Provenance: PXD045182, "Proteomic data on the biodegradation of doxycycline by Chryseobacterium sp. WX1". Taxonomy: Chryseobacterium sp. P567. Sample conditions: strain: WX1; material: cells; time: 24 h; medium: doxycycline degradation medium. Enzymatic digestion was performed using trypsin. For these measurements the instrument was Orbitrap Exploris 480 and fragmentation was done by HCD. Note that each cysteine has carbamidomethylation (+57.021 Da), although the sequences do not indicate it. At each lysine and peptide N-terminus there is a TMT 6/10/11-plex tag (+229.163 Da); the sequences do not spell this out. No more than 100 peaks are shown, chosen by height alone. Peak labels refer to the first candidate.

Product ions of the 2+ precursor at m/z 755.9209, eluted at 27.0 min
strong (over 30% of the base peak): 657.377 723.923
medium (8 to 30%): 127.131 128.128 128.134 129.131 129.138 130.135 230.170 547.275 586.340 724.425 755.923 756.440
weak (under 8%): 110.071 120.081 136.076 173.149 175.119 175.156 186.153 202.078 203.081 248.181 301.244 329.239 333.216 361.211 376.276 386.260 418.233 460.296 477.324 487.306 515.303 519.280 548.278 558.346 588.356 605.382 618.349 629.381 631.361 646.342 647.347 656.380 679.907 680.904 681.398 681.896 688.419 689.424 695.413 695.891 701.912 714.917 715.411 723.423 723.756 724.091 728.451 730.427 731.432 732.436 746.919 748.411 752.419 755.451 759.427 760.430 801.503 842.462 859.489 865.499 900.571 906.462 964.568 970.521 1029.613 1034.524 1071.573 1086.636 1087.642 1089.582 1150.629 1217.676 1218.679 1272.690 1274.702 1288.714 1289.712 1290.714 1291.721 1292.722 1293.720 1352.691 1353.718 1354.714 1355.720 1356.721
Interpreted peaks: 376.28 y1, 477.32 y2, 605.38 y3, 752.42 y4, 865.50 y5, 964.57 y6, 1150.63 y8, 361.21 b1, 418.23 b2, 547.28 b3, 646.34 b4, 759.43 b5, 906.46 b6, 1034.52 b7, 460.30 y2-NH3, 588.36 y3-NH3, 688.42 y4-CH4SO, 801.50 y5-CH4SO, 900.57 y6-CH4SO, 1029.61 y7-CH4SO, 1086.64 y8-CH4SO, 842.46 b6-CH4SO, 970.52 b7-CH4SO, 1071.57 b8-CH4SO, 333.22 a1, 519.28 a3, 618.35 a4, 731.43 a5, 723.92 parent-CH4SO 2+, 746.92 parent-H2O 2+, 755.92 parent 2+, 230.17 intact tag, 127.13 reporter, 128.13 reporter, 128.13 reporter, 129.13 reporter, 129.14 reporter, 130.14 reporter, 548.28 b3 isotope, 647.35 b4 isotope, 689.42 y4-CH4SO isotope, 724.43 parent-CH4SO 2+ isotope, 732.44 a5 isotope, 760.43 b5 isotope, 1087.64 y8-CH4SO isotope
Proposed peptide: MGEVIM[Oxidation]QTK
Reliability: confident, 99%
Mass error: -1.9 ppm; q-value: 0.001; Neutral mass: 1509.827 Da; Order not shown by the fragments: none